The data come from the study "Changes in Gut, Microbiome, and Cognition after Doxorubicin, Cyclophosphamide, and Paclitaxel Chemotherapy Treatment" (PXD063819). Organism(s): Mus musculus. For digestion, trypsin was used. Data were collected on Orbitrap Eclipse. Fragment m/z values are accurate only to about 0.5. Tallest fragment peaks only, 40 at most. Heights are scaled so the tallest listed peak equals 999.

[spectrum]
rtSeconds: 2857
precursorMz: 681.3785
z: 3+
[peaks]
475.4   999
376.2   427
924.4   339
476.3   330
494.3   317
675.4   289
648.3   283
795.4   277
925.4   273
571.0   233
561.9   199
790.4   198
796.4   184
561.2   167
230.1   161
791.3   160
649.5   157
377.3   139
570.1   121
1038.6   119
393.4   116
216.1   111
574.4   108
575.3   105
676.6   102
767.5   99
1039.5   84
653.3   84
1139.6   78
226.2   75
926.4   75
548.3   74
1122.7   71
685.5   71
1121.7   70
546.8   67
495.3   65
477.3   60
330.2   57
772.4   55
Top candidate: [TMT6plex]-YTPGFENTLDTVVK[TMT6plex]
Estimated confidence: 99%
Runners-up: -
Theoretical neutral mass: 2041.1138 Da
Bond coverage: 11 of 13
From protein: Mucin 17, cell surface associated (Muc17, E9PWP7)
Location: 4260-4273
Species: Mus musculus
Measured neutral mass: 2041.114 Da
Residues whose order the peaks leave open: Y1-T2, P3-G4
What each peak is:
376.2	y1
377.3	y1 isotope
475.4	y2
476.3	y2 isotope
494.3	b2
495.3	b2 isotope
561.2	b8-H2O++
570.1	b8++
574.4	y3
648.3	b4
675.4	y4
676.6	y4 isotope
767.5	a5
772.4	y5-H2O
790.4	y5
795.4	b5
796.4	b5 isotope
924.4	b6
1038.6	b7
1039.5	b7 isotope
1121.7	b8-H2O
1139.6	b8